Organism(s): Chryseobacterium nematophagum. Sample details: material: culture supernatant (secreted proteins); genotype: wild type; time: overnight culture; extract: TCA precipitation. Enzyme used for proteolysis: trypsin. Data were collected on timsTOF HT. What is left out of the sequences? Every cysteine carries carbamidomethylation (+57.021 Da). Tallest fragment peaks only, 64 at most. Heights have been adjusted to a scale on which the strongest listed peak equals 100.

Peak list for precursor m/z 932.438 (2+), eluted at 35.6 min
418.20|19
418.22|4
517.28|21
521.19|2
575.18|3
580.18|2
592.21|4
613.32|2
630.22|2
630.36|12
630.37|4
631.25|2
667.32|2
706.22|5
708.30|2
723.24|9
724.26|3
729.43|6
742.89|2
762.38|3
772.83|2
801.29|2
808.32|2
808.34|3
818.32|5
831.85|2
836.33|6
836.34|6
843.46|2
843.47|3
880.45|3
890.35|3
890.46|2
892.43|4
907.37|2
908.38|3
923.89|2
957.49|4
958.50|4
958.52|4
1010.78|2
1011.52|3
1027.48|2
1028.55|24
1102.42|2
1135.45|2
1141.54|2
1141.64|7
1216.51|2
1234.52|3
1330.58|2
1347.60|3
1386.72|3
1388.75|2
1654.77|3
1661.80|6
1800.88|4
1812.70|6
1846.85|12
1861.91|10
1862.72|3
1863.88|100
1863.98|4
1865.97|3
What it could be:
#1 SDM[Oxidation]QNMIANNVIVENR: confident
Calculated mass: 1862.8615 Da; Matched intensity: 69%; Bond coverage: 11 of 15; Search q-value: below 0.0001; Neutral mass: 1862.861 Da; Residues the ladder does not order: S1-D2, M3-Q4, E14-R16
Interpreted peaks: y3 (418.20) | y4 (517.28) | M[Oxidation]QNM internal (521.19) | b5-NH3 (575.18) | b5 (592.21) | y5 (630.36) | b6-NH3 (706.22) | b6 (723.24) | y6 (729.43) | a7 (808.34) | b7-H2O (818.32) | b7 (836.33) | y7 (843.47) | b8-NH3 (890.35) | b8 (907.37) | b8 M+1 (908.38) | y9-NH3 (1011.52) | y9 (1028.55) | b10 (1135.45) | y10 (1141.64) | b11-H2O (1216.51) | b11 (1234.52) | b12-NH3 (1330.58) | b12 (1347.60) | y12 (1386.72) | y14 (1661.80) | precursor (1863.88)